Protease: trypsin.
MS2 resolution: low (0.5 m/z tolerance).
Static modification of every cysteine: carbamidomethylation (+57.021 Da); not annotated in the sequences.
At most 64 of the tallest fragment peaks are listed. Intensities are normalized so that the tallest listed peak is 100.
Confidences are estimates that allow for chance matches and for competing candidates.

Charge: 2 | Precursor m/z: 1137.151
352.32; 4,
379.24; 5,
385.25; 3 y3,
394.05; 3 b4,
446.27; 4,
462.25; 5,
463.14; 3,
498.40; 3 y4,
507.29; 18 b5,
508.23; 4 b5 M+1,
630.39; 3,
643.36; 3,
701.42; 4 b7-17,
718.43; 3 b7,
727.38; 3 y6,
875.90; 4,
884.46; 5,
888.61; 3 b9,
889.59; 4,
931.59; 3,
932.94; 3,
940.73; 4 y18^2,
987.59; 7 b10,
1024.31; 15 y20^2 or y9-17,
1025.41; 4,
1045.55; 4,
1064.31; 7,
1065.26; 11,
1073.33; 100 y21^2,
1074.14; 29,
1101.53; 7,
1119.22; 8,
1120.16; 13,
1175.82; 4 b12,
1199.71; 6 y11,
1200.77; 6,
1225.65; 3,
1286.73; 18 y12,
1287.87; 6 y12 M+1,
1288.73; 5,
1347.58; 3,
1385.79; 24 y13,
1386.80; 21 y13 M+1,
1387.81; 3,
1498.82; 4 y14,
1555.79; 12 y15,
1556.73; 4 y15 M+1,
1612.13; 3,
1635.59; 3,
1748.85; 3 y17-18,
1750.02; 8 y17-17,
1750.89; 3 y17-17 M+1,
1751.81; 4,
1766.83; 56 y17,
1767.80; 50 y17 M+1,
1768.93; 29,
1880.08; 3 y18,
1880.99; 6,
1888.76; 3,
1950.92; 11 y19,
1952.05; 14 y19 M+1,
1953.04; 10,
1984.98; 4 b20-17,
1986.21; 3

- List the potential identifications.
  KPPALPNGIVSTGNTVTQLIPR 99%

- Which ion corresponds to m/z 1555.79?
  It is y15 at m/z 1555.79: the last 15 residues (GIVSTGNTVTQLIPR), charge 1+.

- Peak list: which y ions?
  y3, y4, y6, y11, y12, y13, y14, y15, y17, y18, y19 and y21.